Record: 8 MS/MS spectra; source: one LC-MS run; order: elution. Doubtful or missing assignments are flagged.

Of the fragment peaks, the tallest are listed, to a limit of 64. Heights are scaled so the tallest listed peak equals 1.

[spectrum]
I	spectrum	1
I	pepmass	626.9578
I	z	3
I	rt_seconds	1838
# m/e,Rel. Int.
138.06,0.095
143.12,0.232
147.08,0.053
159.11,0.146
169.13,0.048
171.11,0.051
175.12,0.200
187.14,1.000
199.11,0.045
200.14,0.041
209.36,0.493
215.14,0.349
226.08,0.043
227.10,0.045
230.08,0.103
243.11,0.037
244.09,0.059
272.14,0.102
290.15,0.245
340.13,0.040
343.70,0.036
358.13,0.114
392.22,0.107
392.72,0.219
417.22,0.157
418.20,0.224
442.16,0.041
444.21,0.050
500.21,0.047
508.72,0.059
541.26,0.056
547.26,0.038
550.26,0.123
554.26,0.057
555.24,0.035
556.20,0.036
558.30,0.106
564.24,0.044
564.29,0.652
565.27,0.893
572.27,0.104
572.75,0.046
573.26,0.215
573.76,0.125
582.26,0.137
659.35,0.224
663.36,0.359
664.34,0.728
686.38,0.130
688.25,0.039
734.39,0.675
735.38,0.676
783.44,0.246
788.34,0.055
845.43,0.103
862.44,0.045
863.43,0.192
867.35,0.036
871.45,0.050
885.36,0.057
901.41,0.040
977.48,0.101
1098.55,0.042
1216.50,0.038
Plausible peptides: {"TLN(+0.98)NQTDNNQAVFQN(+0.98)R": "50%", "TLNN(+0.98)QTDNNQAVFQN(+0.98)R": "40%"}
The doubt is over which residue is modified.
Observed mass: 1877.852 Da
Annotation, assuming the first: 187.14 is a2, 565.27 is y4, 664.34 is y5, 735.38 is y6, 215.14 is b2, 290.15 is y2, 143.12 is int(AV-28), 418.20 is y3, 175.12 is y1, 863.43 is y7, 358.13 is int(N(+0.98)NQ), 572.27 is b5, 230.08 is int(N(+0.98)N), 272.14 is y2-18, 977.48 is y8, 244.09 is int(QN(+0.98)), 554.26 is b5-18, 885.36 is b8-17, 788.34 is b7, 171.11 is int(AV), 444.21 is b4, 547.26 is y4-18, 243.11 is int(NQ), 555.24 is b5-17

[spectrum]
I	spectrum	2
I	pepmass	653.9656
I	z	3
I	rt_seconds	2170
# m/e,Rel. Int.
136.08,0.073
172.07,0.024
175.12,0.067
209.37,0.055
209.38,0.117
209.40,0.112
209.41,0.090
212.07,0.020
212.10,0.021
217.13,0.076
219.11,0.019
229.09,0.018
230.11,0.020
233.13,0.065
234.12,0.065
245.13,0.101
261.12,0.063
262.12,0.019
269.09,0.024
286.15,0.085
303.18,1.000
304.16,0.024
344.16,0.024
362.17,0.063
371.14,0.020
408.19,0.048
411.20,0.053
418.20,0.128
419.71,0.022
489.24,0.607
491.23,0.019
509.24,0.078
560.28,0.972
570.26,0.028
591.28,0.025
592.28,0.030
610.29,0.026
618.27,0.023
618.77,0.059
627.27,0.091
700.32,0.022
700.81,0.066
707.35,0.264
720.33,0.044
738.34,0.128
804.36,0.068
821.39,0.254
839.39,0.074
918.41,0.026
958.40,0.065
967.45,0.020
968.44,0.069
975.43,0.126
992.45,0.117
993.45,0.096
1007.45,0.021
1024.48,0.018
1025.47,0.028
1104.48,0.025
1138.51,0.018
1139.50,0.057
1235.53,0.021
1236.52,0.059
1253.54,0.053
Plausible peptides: {"FPYTTQTQGN(+0.98)NFAADQR": "60%", "FPYTTQTQ(+0.98)GNNFAADQR": "35%"}
The doubt is over which residue is modified.
Observed mass: 1958.875 Da
Annotation, assuming the first: 303.18 is y2, 560.28 is y5, 489.24 is y4, 707.35 is y6, 821.39 is y7, 418.20 is y3, 738.34 is b6, 975.43 is y9-18, 245.13 is b2, 993.45 is y9, 286.15 is y2-17, 509.24 is b4, 217.13 is a2, 839.39 is b7, 136.08 is Y immonium, 804.36 is y7-17, 175.12 is y1, 234.12 is int(NF-28), 233.13 is int(PY-28), 362.17 is int(PYT), 261.12 is int(PY), 1236.52 is b11-17, 1139.50 is b10, 411.20 is y7(2+), 1253.54 is b11, 408.19 is b3, 720.33 is b6-18, 592.28 is b5-18, 918.41 is y8-18, 610.29 is b5, 591.28 is int(PYTTQ), 1104.48 is y10-17, 344.16 is int(PYT-18), 1007.45 is b9-17, 1235.53 is b11-18, 212.10 is int(TQ-18), 230.11 is int(TQ), 967.45 is b8, 491.23 is b4-18, 219.11 is int(FA), 262.12 is int(NF), 1024.48 is b9

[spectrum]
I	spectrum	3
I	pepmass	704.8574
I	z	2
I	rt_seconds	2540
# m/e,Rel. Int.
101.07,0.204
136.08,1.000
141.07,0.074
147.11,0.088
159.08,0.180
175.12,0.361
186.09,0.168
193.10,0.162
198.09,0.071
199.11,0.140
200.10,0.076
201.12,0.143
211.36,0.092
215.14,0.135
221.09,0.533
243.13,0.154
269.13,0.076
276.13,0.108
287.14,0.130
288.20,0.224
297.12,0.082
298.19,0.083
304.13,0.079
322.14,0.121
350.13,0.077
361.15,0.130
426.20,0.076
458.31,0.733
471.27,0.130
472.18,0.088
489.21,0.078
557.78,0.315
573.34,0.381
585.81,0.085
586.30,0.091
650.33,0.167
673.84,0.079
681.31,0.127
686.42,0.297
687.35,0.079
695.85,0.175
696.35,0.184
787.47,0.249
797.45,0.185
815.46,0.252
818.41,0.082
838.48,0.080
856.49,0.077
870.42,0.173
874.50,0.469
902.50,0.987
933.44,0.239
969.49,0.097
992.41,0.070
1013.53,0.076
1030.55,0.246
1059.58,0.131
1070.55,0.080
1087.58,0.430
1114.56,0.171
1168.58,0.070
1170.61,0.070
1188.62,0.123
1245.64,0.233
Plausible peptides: {"YGTGQS(+27.99)TLDGIIR": "55%", "YGTGQST(+27.99)LDGIIR": "35%"}
The doubt is over which residue is modified.
Observed mass: 1407.700 Da
Annotation, assuming the first: 136.08 is Y immonium, 902.50 is y8, 458.31 is y4, 221.09 is b2, 1087.58 is y10, 573.34 is y5, 175.12 is y1, 686.42 is y6, 787.47 is y7, 1030.55 is y9, 1245.64 is y12, 288.20 is y2, 101.07 is Q immonium, 696.35 is p-17(2+), 159.08 is int(GT), 695.85 is p-18(2+), 186.09 is int(GQ), 193.10 is a2, 215.14 is int(TL), 287.14 is int(TGQ), 361.15 is b4-18, 1188.62 is y11, 322.14 is b3, 586.30 is y11-17(2+), 585.81 is y11-18(2+), 1070.55 is y10-17, 304.13 is b3-18, 489.21 is b5-18, 1013.53 is y9-17, 269.13 is int(TGQ-18), 141.07 is int(GT-18), 1170.61 is y11-18

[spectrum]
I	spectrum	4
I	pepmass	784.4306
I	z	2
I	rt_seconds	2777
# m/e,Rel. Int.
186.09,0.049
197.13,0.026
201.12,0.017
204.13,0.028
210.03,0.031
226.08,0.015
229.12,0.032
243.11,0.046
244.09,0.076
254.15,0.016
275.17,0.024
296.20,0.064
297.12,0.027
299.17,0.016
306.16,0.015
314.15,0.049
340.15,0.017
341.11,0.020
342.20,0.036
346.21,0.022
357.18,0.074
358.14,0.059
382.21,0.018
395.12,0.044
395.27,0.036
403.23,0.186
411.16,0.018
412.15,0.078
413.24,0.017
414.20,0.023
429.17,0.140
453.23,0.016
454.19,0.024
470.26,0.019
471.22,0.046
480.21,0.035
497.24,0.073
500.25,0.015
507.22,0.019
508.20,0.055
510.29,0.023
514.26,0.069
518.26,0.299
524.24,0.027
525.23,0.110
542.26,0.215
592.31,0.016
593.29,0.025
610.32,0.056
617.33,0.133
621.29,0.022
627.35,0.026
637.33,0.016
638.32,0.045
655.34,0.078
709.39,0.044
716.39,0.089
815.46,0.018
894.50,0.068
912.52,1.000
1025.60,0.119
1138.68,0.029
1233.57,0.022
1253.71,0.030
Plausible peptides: {"ANQDLIPVVVN(+0.98)GAAGK at M+1": "90%"}
Modified residues: deamidation on N11
Explained intensity: 83%
Bond coverage: 13 of 15
Observed mass: 1566.847 Da (M+1 peak)
Residues the ladder does not order: A1-N2, G15-K16
Annotation: 912.52 is y10, 518.26 is y6, 542.26 is b5, 403.23 is y5, 429.17 is b4, 617.33 is y7, 1025.60 is y11, 525.23 is b5-17, 716.39 is y8, 412.15 is b4-17, 655.34 is b6, 244.09 is int(QD), 357.18 is int(QDL), 514.26 is a5, 296.20 is int(PVV), 358.14 is int(NQD), 314.15 is b3, 186.09 is b2, 243.11 is int(NQ), 471.22 is int(NQDL), 638.32 is b6-17, 342.20 is int(DLI), 395.27 is int(PVVV), 229.12 is int(DL), 1253.71 is y13, 1138.68 is y12, 204.13 is y2, 297.12 is b3-17, 524.24 is b5-18, 627.35 is a6, 197.13 is int(PV), 275.17 is y3, 510.29 is int(PVVVN(+0.98)), 346.21 is y4, 470.26 is int(QDLI), 411.16 is b4-18, 815.46 is y9, 413.24 is int(VVVN(+0.98)), 201.12 is int(DL-28), 637.33 is b6-18

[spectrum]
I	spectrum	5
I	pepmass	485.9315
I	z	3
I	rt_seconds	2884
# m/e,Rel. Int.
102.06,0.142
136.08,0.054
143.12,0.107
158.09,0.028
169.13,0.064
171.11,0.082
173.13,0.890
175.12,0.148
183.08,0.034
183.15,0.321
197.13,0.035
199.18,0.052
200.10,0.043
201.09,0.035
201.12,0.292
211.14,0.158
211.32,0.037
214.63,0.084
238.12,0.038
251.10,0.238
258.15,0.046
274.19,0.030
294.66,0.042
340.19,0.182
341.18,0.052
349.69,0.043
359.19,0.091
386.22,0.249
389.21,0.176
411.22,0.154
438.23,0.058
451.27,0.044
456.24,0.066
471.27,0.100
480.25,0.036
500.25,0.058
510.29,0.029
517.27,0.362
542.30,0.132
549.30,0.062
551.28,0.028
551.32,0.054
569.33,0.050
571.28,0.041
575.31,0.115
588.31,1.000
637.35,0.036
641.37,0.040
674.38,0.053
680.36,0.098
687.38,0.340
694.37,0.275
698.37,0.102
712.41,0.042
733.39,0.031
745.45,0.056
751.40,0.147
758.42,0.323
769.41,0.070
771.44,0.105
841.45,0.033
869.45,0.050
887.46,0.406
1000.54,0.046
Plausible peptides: {"SLGTPIEAVAQS(+27.99)VR": "90%"}
Modified residues: formylation on S12
Mass error: -0.2 ppm
Explained intensity: 76%
Bond coverage: 12 of 13
Observed mass: 1454.773 Da
Residues the ladder does not order: S1-L2
Annotation: 588.31 is y5, 173.13 is a2, 887.46 is y8, 517.27 is y4, 687.38 is y6, 758.42 is y7, 183.15 is int(PI-28), 201.12 is b2, 340.19 is int(PIE), 389.21 is y3, 211.14 is int(PI), 411.22 is int(PIEA), 175.12 is y1, 751.40 is b8-18, 102.06 is E immonium, 143.12 is int(LG-28), 698.37 is b7, 680.36 is b7-18, 359.19 is b4, 171.11 is int(LG), 769.41 is b8, 456.24 is b5, 549.30 is y10(2+), 438.23 is b5-18, 500.25 is y4-17, 551.32 is b6-18, 341.18 is b4-18, 869.45 is y8-18, 569.33 is b6, 1000.54 is y9, 258.15 is b3, 200.10 is int(AQ), 294.66 is y5(2+), 571.28 is y5-17, 201.09 is int(EA), 183.08 is int(EA-18), 274.19 is y2, 510.29 is int(PIEAV), 158.09 is y1-17

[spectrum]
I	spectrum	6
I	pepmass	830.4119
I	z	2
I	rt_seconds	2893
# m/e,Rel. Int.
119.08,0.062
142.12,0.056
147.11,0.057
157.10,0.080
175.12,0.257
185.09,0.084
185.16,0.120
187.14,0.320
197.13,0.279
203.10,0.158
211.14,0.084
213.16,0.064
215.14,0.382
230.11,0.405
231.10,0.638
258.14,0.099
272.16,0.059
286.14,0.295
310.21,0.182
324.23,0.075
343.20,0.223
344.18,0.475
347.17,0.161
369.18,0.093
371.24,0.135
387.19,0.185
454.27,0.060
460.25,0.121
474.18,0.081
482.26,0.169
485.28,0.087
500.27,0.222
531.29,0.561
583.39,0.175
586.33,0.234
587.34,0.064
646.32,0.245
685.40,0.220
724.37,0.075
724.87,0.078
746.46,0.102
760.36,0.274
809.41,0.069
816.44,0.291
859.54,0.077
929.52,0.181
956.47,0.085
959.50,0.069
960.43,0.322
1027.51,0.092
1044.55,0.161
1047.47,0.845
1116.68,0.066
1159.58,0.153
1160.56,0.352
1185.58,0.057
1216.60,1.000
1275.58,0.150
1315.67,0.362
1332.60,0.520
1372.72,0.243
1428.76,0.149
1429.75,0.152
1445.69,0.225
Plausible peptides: {"ITLGDLSEANN(+0.98)ALGDR": "99%"}
Modified residues: deamidation on N11
Mass error: -1.1 ppm
Explained intensity: 46%
Bond coverage: 12 of 15
Observed mass: 1658.809 Da
Residues the ladder does not order: I1-T2, E8-A9, G14-D15
Annotation: 1047.47 is y10, 531.29 is y5, 1332.60 is y13, 215.14 is b2, 1160.56 is y11, 960.43 is y9, 187.14 is a2, 286.14 is int(LGD), 197.13 is b2-18, 760.36 is y7, 175.12 is y1, 646.32 is y6, 1445.69 is y14, 500.27 is b5, 387.19 is int(TLGD), 310.21 is b3-18, 482.26 is b5-18, 347.17 is y3, 1275.58 is y12, 460.25 is y4, 272.16 is int(TLG)

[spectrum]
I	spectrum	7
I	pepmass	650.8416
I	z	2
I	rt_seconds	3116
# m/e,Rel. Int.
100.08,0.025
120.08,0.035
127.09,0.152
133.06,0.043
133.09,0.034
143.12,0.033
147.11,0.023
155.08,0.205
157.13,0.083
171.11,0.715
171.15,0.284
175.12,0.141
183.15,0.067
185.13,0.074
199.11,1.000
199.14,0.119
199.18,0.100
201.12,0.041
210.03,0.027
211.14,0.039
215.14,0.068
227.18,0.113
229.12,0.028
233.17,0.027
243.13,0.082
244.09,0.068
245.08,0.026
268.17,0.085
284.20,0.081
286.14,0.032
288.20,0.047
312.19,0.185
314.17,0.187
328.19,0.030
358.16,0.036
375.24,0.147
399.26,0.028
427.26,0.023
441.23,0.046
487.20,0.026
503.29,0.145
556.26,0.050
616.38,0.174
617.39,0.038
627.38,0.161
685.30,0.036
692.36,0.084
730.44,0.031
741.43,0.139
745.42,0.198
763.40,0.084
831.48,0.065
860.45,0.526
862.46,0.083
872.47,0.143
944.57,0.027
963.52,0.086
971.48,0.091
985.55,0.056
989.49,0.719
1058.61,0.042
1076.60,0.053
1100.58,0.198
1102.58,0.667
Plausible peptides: {"(+26.02)-TALEDELQSLR": "85%"}
Modified residues: an acetaldehyde adduct on the N-terminus
Mass error: +1.2 ppm
Explained intensity: 66%
Bond coverage: 9 of 10
Observed mass: 1299.669 Da
Residues the ladder does not order: T1-A2
Annotation: 199.11 is b2, 989.49 is y8, 171.11 is a2, 1102.58 is y9, 860.45 is y7, 745.42 is y6, 314.17 is int(ALE), 312.19 is b3, 616.38 is y5, 375.24 is y3, 503.29 is y4, 175.12 is y1, 971.48 is y8-18, 157.13 is int(AL-28), 243.13 is int(LE), 284.20 is a3, 185.13 is int(AL), 215.14 is int(LE-28), 556.26 is b5, 288.20 is y2, 441.23 is b4, 201.12 is int(SL), 685.30 is b6, 358.16 is int(LED), 245.08 is int(ED), 487.20 is int(LEDE), 100.08 is a1

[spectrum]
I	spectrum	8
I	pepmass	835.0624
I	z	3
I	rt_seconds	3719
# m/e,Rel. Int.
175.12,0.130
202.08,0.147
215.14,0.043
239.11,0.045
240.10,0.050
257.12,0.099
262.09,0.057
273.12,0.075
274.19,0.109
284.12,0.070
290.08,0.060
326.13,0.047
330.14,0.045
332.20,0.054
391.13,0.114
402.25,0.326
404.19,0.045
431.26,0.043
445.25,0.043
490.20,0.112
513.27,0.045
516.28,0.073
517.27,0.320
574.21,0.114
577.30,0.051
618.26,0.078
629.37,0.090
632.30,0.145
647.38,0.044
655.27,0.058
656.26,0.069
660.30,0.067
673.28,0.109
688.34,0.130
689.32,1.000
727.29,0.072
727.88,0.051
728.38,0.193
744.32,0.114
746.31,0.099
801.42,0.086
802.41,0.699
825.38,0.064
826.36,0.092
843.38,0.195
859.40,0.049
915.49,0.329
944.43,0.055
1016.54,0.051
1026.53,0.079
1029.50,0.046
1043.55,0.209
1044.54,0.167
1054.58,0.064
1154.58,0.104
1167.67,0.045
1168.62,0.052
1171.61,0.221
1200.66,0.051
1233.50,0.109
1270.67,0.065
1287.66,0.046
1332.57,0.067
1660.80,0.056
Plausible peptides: {"NSAGN(+0.98)EVAVTC(+57.02)EVQQLLGDN(+0.98)QVR": "95%"}
Modified residues: deamidation on N5, carbamidomethylation on C11 and deamidation on N20
Mass error: -0.1 ppm
Explained intensity: 75%
Bond coverage: 19 of 22
Observed mass: 2502.165 Da
Residues the ladder does not order: N1-S2, N5-E6, C11-E12
Annotation: 689.32 is y6, 802.41 is y7, 915.49 is y8, 402.25 is y3, 517.27 is y4, 1171.61 is y10, 1043.55 is y9, 843.38 is b9, 202.08 is b2, 632.30 is y5, 175.12 is y1, 391.13 is int(TC(+57.02)E), 574.21 is b6, 744.32 is b8, 490.20 is int(VTC(+57.02)E), 274.19 is y2, 1233.50 is b12, 673.28 is b7, 1154.58 is y10-17, 257.12 is int(QQ), 826.36 is b9-17, 1026.53 is y9-17, 273.12 is b3, 727.29 is b8-17, 656.26 is b7-17, 1332.57 is b13, 1270.67 is y11, 825.38 is b9-18, 290.08 is int(C(+57.02)E), 655.27 is b7-18, 262.09 is int(TC(+57.02)), 1660.80 is y14, 944.43 is b10, 577.30 is y10-18(2+), 513.27 is y9-18(2+), 330.14 is b4

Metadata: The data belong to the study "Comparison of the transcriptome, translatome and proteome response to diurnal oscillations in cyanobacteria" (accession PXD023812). Material from Synechocystis sp. PCC 6803 substr. GT-I was analysed. Proteins were subjected to digestion with trypsin. Instrument and fragmentation method: Q Exactive HF, HCD.